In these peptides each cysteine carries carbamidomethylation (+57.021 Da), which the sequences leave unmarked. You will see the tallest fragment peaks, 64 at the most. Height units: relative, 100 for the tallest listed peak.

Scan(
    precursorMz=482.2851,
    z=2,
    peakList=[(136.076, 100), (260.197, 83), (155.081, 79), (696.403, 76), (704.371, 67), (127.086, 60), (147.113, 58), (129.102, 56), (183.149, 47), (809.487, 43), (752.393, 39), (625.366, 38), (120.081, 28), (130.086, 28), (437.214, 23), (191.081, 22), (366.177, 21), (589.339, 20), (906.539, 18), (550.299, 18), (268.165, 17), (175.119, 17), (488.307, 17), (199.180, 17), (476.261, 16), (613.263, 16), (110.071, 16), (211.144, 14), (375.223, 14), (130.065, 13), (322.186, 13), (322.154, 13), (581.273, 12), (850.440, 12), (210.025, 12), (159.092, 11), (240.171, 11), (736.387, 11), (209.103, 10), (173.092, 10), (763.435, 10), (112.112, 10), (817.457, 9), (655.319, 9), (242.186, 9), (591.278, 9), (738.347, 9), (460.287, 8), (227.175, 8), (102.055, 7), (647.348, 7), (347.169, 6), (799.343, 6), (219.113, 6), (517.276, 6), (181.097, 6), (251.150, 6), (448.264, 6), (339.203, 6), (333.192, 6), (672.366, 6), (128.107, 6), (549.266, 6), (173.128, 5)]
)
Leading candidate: GPIAHIDLK, probability 99%
Modified residues: none
Theoretical neutral mass: 962.5549 Da
Precursor error: +0.8 ppm
Share of listed intensity explained: 65%
Bonds covered: 8 of 8
Peptide ends: one end was not made by the enzyme
Order not fixed by the main ion series: none
Ions assigned:
imm(H) 110.071
a2 127.086
y1-H2O 129.102
y1-NH3 130.086
y1 147.113
b2 155.081
int. PI-CO 183.149
int. AH 209.103
int. PI 211.144
a3 240.171
y2-H2O 242.186
int. HI 251.150
y2 260.197
b3 268.165
int. IAH 322.186
b4 339.203
int. HID 366.177
y3 375.223
int. AHID 437.214
a5 448.264
b5 476.261
y4 488.307
b6 589.339
y5 625.366
int. PIAHID 647.348
y6 696.403
b7 704.371
y7 809.487
b8 817.457
y8 906.539

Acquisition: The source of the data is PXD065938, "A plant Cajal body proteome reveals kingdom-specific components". Derived from Nicotiana benthamiana. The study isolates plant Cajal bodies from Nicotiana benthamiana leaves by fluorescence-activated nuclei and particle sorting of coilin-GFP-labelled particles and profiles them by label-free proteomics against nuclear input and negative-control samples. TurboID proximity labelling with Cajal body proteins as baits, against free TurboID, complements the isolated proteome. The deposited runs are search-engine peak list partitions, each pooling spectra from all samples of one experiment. Experimental condition: material: leaf nuclear fractions and isolated Cajal bodies; extract: fluorescence-activated sorted nuclei and particles, crosslink reversed; method: label-free, Orbitrap Exploris 480, top20 HCD; pooled peak list. Peptides were produced with trypsin as the protease. The peak lists were processed by MaxQuant, which moves fragments of known charge to their 1+ m/z.